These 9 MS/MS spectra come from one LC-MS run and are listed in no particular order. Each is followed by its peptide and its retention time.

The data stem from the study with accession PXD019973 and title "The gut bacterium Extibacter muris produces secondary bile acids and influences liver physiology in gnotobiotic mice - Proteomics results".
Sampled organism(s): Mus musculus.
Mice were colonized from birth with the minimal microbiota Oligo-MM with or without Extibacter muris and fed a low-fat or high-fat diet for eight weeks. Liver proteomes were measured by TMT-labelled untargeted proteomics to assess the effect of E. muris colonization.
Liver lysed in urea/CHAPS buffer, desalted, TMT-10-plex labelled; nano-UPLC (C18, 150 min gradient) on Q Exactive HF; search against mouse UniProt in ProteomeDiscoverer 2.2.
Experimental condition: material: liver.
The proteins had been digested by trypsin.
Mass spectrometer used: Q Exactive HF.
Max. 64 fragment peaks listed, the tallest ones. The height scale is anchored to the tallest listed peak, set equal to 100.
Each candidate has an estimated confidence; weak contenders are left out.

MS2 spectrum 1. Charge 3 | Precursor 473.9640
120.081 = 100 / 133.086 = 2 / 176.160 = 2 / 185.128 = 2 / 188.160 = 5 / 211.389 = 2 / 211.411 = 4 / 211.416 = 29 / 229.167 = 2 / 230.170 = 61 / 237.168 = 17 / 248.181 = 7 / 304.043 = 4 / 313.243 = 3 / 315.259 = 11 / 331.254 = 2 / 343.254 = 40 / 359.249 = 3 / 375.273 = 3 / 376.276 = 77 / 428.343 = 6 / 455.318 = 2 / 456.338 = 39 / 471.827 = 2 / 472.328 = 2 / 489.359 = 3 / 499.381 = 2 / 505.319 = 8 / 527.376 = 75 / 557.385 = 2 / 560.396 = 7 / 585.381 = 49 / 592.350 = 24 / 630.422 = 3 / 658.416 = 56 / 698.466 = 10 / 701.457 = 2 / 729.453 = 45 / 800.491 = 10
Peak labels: 376.28 [y1]; 237.17 [y2++]; 343.25 [b1]; 456.34 [b2]; 527.38 [b3]; 658.42 [b4]; 729.45 [b5]; 800.49 [b6]; 359.25 [y1-NH3]; 455.32 [y2-H2O]; 315.26 [a1]; 428.34 [a2]; 499.38 [a3]; 630.42 [a4]; 701.46 [a5]; 185.13 [int LA]; 120.08 [F immonium]; 230.17 [intact tag]
Possible peptides: {"(tmt)-LLAMAAFPK(tmt)": 0.99}
Retention time: 92.0 min

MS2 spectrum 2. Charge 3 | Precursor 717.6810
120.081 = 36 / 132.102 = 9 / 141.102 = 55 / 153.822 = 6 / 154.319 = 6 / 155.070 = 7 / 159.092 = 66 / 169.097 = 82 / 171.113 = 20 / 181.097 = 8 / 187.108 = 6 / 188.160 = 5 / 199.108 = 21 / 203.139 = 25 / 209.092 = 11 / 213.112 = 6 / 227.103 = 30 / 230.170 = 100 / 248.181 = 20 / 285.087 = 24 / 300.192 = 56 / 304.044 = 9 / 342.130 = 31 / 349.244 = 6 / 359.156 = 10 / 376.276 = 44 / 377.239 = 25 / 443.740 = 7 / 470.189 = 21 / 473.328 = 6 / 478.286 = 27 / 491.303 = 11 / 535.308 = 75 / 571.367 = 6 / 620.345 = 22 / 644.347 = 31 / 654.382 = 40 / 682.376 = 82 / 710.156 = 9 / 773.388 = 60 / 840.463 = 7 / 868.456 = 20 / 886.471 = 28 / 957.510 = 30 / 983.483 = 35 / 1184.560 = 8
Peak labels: 132.10 [y1]; 203.14 [y2]; 300.19 [y3]; 377.24 [b1]; 478.29 [b2]; 535.31 [b3]; 682.38 [b4]; 868.46 [b5]; 983.48 [b6]; 1184.56 [b8]; 349.24 [a1]; 654.38 [a4]; 840.46 [a5]; 342.13 [int PED]; 470.19 [int PEDQ]; 120.08 [F immonium]; 159.09 [W immonium]; 230.17 [intact tag]
Possible peptides: {"(tmt)-FTGFWDSNPEDQPTPAI": 0.99}
Retention time: 110.4 min

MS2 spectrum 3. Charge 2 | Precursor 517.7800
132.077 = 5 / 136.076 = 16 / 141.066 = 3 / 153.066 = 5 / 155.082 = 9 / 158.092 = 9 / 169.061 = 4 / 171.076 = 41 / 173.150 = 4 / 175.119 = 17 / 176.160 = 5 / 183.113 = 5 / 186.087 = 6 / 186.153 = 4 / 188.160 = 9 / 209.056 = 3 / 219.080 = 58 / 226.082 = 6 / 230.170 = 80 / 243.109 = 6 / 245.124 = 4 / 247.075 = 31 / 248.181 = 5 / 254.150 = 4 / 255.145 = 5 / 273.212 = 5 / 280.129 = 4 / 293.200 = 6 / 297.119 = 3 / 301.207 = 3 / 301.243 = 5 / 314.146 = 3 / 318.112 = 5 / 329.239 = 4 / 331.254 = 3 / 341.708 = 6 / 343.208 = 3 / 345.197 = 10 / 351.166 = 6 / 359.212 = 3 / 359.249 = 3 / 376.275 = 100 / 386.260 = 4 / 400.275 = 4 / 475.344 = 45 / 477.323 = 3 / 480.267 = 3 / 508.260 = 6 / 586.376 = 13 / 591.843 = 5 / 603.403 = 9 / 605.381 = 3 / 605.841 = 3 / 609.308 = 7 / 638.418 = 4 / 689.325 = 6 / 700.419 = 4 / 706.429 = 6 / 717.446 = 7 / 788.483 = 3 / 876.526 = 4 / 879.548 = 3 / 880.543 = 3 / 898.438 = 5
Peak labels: 376.28 [y1]; 475.34 [y2]; 603.40 [y3]; 717.45 [y4]; 788.48 [y5]; 247.08 [b2]; 318.11 [b3]; 359.25 [y1-NH3]; 586.38 [y3-NH3]; 700.42 [y4-NH3]; 219.08 [a2]; 158.09 [int AN-CO]; 186.09 [int AN]; 243.11 [int NQ]; 314.15 [int ANQ]; 230.17 [intact tag]
Possible peptides: {"DMANQVK(tmt)": 0.99}
Retention time: 34.0 min

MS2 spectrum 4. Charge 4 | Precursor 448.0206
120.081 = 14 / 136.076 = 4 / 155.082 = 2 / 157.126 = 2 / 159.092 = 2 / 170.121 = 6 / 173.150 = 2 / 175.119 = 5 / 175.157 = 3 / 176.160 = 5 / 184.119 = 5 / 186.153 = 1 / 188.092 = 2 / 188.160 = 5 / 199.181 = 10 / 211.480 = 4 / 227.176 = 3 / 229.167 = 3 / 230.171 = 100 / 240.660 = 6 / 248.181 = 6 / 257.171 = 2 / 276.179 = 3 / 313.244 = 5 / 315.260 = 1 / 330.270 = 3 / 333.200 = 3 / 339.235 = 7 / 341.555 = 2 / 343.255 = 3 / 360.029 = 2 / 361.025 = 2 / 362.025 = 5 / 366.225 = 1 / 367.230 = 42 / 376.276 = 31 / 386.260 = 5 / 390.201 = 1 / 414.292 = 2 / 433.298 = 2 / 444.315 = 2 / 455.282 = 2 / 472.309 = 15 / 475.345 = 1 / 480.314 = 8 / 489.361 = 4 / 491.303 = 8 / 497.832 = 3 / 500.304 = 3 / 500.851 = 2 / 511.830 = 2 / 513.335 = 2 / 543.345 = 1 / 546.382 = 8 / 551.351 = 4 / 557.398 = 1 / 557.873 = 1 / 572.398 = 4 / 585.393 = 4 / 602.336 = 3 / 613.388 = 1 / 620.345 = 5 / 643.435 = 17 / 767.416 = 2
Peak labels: 376.28 [y1]; 491.30 [y2]; 620.35 [y3]; 767.42 [y4]; 367.23 [b1]; 184.12 [b1++]; 480.31 [b2]; 240.66 [b2++]; 551.35 [b3]; 276.18 [b3++]; 333.20 [b4++]; 511.83 [b5++]; 341.56 [b5+++]; 602.34 [y3-H2O]; 339.24 [a1]; 543.35 [int ANK(tmt)]; 120.08 [F immonium]; 230.17 [intact tag]
Possible peptides: {"(tmt)-HLANK(tmt)FEDK(tmt)": 0.99}
Retention time: 46.9 min

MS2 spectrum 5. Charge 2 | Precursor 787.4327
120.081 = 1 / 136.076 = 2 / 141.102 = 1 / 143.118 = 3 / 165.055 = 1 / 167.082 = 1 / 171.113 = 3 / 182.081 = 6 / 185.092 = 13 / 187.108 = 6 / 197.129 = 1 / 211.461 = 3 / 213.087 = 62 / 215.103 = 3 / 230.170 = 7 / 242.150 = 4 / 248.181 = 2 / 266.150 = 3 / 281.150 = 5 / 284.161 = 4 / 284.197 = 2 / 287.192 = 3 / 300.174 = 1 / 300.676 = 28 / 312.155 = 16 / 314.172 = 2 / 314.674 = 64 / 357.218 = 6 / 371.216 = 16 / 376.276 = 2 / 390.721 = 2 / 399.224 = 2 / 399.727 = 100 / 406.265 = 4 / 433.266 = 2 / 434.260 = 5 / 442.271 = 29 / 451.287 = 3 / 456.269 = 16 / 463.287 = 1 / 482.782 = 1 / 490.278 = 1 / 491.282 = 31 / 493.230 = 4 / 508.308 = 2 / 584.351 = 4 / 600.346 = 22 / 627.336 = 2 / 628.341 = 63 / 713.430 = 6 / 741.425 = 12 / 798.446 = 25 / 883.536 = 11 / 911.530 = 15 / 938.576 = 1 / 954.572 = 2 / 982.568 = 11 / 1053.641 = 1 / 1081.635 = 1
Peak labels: 182.08 [y1]; 281.15 [y2]; 493.23 [y4]; 287.19 [b1]; 434.26 [b2]; 491.28 [b3]; 628.34 [b4]; 741.43 [b5]; 798.45 [b6]; 399.73 [b6++]; 911.53 [b7]; 456.27 [b7++]; 982.57 [b8]; 1081.64 [b9]; 390.72 [b6-H2O++]; 482.78 [b8-H2O++]; 406.27 [a2]; 463.29 [a3]; 600.35 [a4]; 713.43 [a5]; 883.54 [a7]; 954.57 [a8]; 1053.64 [a9]; 143.12 [int IG-CO]; 171.11 [int IG]; 185.09 [int PD-CO]; 187.11 [int DV-CO]; 197.13 [int VP]; 213.09 [int PD]; 215.10 [int DV]; 242.15 [int GIA]; 284.20 [int IGI]; 312.16 [int VPD]; 120.08 [F immonium]; 136.08 [Y immonium]; 230.17 [intact tag]
Possible peptides: {"(tmt)-GFGHIGIAVPDVY": 0.99}
Retention time: 90.4 min

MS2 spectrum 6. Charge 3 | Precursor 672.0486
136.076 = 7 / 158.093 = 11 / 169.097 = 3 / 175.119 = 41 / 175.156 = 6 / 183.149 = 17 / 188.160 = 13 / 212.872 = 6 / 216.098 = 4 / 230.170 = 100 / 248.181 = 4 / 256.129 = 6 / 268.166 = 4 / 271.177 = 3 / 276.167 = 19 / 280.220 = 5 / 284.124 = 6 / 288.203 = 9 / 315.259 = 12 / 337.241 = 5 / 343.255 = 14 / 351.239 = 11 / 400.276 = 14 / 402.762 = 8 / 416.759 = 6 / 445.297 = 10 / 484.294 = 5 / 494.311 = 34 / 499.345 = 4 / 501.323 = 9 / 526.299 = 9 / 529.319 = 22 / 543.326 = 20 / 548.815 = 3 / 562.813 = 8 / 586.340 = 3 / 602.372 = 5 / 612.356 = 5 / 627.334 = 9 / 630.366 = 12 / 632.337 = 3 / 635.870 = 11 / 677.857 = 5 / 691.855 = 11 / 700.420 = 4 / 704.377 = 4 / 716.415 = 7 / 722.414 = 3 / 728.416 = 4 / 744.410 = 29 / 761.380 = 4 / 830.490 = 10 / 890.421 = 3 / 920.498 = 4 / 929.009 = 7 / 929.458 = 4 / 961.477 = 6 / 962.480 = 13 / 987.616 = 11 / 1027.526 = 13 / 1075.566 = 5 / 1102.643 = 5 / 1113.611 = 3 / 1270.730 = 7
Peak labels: 175.12 [y1]; 288.20 [y2]; 543.33 [y5]; 987.62 [y7]; 494.31 [y7++]; 1102.64 [y8]; 1270.73 [y10]; 635.87 [y10++]; 343.26 [b1]; 400.28 [b2]; 529.32 [b3]; 630.37 [b4]; 744.41 [b5]; 1027.53 [b8]; 158.09 [y1-NH3]; 271.18 [y2-NH3]; 526.30 [y5-NH3]; 612.36 [b4-H2O]; 315.26 [a1]; 501.32 [a3]; 602.37 [a4]; 716.42 [a5]; 169.10 [int PA]; 216.10 [int TN]; 256.13 [int PGT]; 284.12 [int PAD]; 445.30 [int SK(tmt)]; 728.42 [int PADSK(tmt)]; 230.17 [intact tag]
Possible peptides: {"(tmt)-LGETNPADSK(tmt)PGTIR": 0.99}
Retention time: 51.4 min

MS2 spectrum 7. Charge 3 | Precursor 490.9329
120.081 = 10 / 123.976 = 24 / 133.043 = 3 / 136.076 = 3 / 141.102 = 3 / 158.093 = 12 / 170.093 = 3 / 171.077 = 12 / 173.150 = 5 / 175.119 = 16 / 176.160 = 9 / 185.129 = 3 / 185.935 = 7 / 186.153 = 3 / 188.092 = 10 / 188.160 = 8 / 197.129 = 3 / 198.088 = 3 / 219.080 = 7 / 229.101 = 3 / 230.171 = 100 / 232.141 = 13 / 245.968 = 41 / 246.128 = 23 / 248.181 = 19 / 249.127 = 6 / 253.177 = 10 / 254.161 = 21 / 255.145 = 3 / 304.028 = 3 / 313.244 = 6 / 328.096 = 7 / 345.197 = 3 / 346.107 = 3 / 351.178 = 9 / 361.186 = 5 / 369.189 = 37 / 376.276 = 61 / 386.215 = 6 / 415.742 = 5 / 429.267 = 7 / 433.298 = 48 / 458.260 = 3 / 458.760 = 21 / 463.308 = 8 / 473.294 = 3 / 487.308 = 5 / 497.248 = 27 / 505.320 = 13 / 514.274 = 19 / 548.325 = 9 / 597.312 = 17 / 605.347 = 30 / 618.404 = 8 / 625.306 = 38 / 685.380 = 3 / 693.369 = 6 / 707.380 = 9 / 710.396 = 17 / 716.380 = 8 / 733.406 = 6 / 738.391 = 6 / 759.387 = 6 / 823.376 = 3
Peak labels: 376.28 [y1]; 433.30 [y2]; 548.33 [y3]; 605.35 [y4]; 733.41 [y5]; 254.16 [b2]; 369.19 [b3]; 497.25 [b4]; 249.13 [b4++]; 625.31 [b5]; 738.39 [b6]; 716.38 [y5-NH3]; 351.18 [b3-H2O]; 361.19 [b6-NH3++]; 597.31 [a5]; 710.40 [a6]; 230.17 [intact tag]
Possible peptides: {"RPDQQLQGDGK(tmt)": 0.99}
Retention time: 26.1 min

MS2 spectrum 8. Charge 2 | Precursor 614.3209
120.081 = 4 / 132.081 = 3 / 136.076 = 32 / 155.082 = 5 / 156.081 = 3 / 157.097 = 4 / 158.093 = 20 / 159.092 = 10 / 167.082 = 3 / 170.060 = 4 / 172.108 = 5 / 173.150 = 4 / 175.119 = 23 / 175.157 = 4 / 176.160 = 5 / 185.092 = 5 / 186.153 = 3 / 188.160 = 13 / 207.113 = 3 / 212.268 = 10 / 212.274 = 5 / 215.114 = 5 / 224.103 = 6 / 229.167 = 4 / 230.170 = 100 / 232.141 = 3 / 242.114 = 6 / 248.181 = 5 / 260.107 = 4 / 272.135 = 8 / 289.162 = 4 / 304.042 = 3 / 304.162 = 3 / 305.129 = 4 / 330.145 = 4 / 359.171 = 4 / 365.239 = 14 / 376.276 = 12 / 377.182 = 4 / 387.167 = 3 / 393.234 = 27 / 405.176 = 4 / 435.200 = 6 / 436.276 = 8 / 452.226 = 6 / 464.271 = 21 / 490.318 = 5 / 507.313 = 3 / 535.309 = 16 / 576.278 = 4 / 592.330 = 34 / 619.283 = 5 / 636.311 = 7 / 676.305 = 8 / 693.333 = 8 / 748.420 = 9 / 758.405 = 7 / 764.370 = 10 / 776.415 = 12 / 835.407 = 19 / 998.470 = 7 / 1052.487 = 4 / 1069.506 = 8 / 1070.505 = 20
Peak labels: 175.12 [y1]; 232.14 [y2]; 289.16 [y3]; 452.23 [y4]; 636.31 [y6]; 693.33 [y7]; 764.37 [y8]; 835.41 [y9]; 393.23 [b1]; 464.27 [b2]; 535.31 [b3]; 592.33 [b4]; 776.42 [b6]; 158.09 [y1-NH3]; 215.11 [y2-NH3]; 272.14 [y3-NH3]; 435.20 [y4-NH3]; 619.28 [y6-NH3]; 676.31 [y7-NH3]; 758.41 [b6-H2O]; 365.24 [a1]; 436.28 [a2]; 507.31 [a3]; 748.42 [a6]; 155.08 [int GP]; 157.10 [int PS-CO]; 167.08 [int PS-H2O]; 185.09 [int PS]; 224.10 [int GPS-H2O]; 242.11 [int GPS]; 405.18 [int GPSY]; 136.08 [Y immonium]; 230.17 [intact tag]
Possible peptides: {"(tmt)-YAAGPSYGGR": 0.99}
Retention time: 38.7 min

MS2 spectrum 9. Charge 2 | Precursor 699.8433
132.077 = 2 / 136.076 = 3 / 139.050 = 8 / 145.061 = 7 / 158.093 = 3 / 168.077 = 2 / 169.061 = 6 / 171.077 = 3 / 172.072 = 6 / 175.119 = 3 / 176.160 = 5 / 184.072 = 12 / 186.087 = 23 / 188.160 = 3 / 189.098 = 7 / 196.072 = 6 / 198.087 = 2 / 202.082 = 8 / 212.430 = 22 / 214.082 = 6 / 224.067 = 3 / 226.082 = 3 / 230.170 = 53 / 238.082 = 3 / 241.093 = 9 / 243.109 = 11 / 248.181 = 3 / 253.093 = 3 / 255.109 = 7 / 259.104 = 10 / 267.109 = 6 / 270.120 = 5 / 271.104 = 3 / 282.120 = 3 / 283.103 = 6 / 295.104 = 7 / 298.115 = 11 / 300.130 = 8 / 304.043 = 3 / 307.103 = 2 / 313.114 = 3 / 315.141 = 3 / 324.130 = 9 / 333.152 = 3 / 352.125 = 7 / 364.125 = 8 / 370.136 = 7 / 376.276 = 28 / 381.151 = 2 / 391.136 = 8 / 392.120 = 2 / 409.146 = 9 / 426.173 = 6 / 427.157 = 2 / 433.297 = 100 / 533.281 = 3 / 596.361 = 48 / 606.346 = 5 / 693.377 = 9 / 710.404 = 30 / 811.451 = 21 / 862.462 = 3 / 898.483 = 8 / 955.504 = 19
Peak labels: 376.28 [y1]; 433.30 [y2]; 596.36 [y3]; 710.40 [y4]; 811.45 [y5]; 898.48 [y6]; 955.50 [y7]; 145.06 [b2]; 202.08 [b3]; 259.10 [b4]; 693.38 [y4-NH3]; 533.28 [y8-H2O++]; 184.07 [b3-H2O]; 241.09 [b4-H2O]; 298.12 [b5-H2O]; 426.17 [b6-H2O]; 427.16 [b6-NH3]; 158.09 [int GQ-CO]; 172.07 [int GGG]; 186.09 [int GQ]; 243.11 [int GGQ]; 300.13 [int GGGQ]; 136.08 [Y immonium]; 230.17 [intact tag]
Possible peptides: {"GSGGGQGSTNYGK(tmt)": 0.99}
Retention time: 23.7 min